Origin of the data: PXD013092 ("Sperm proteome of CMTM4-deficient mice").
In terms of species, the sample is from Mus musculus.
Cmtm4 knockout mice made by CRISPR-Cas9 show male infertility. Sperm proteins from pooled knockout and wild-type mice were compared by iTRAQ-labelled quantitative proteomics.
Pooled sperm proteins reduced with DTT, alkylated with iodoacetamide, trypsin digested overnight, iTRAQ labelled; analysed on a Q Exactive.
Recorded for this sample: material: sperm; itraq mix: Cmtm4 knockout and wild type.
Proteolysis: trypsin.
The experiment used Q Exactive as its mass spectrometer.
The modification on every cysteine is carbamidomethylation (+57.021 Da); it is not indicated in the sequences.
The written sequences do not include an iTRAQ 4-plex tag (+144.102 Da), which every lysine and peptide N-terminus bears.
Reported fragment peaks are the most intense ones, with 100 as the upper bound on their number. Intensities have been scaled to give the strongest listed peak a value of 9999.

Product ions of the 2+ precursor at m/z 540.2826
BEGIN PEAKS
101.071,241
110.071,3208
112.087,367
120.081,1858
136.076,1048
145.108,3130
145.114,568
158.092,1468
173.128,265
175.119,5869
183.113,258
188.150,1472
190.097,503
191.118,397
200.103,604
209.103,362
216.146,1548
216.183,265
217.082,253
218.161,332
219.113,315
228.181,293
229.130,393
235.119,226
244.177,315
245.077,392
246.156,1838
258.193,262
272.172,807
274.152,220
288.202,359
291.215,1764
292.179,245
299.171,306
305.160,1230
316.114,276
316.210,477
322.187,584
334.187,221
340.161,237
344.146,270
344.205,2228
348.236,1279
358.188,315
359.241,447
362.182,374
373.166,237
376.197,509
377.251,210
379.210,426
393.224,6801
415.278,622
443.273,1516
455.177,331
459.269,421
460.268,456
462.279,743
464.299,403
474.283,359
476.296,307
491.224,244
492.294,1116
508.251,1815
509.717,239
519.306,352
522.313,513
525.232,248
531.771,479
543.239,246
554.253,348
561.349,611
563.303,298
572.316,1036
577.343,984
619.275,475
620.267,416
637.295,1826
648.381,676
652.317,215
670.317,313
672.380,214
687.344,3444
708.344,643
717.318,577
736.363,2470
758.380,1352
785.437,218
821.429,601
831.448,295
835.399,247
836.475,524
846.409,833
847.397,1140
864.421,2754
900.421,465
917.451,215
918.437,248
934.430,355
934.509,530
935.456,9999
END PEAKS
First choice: AQVEDAFR, near certain
Modifications: only the fixed ones
Elemental formula: C44[13C]3H74N13[15N]O15
Monoisotopic mass: 1078.5529 Da
Precursor error: -2.1 ppm
Explained intensity: 54%
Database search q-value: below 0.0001
Organism: Mus musculus
Order not shown by the fragments: none
Peaks accounted for:
mz,ion
101.071,imm. Q
112.087,imm. R-NH3
120.081,imm. F
145.108,whole tag
158.092,y1-NH3
175.119,y1
188.150,a1
191.118,internal AF-CO
216.146,b1
217.082,internal ED-CO
219.113,internal AF
245.077,internal ED
305.160,y2-NH3
316.114,internal EDA
316.210,a2
322.187,y2
344.146,internal VED
344.205,b2
376.197,y3-NH3
393.224,y3
415.278,a3
443.273,b3
491.224,y4-NH3
508.251,y4
531.771,p-NH3²⁺
572.316,b4
620.267,y5-NH3
637.295,y5
670.317,b5-NH3
687.344,b5
736.363,y6
758.380,b6
846.409,y7-H2O
847.397,y7-NH3
864.421,y7